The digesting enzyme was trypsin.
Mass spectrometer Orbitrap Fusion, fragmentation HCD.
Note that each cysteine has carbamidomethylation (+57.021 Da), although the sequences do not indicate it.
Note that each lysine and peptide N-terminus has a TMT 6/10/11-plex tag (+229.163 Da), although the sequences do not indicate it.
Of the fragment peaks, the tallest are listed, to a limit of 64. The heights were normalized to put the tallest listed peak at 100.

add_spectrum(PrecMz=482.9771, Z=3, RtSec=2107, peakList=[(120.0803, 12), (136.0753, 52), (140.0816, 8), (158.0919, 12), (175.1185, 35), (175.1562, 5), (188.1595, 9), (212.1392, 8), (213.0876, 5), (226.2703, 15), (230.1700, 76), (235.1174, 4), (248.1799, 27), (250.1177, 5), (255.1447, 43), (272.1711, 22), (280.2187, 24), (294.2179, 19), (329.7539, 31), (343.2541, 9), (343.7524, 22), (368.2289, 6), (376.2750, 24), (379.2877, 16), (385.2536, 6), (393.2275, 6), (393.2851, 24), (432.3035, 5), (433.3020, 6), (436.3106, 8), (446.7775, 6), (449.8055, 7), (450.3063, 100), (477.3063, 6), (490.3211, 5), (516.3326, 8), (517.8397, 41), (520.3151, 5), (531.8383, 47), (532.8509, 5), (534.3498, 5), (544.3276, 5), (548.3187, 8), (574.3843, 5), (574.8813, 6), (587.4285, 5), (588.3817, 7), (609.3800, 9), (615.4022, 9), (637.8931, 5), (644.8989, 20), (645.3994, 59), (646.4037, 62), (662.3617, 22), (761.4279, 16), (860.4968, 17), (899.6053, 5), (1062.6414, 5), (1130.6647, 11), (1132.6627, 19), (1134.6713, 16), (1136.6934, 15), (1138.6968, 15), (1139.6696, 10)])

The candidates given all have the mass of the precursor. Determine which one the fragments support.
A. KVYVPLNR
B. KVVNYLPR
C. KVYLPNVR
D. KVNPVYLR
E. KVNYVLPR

KVVNYLPR, candidate B.

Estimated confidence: 99%
Peak annotations: 136.0753 Imm-Y, 158.0919 y1-NH3, 175.1185 y1, 230.1700 tag ion, 255.1447 y2-NH3, 272.1711 y2, 294.2179 b1++, 343.7524 b2++, 368.2289 y3-NH3, 385.2536 y3, 393.2851 b3++, 450.3063 b4++, 477.3063 precursor-NH3+++, 531.8383 b5++, 548.3187 y4, 587.4285 b1, 588.3817 b6++, 662.3617 y5, 761.4279 y6, 860.4968 y7, 899.6053 b4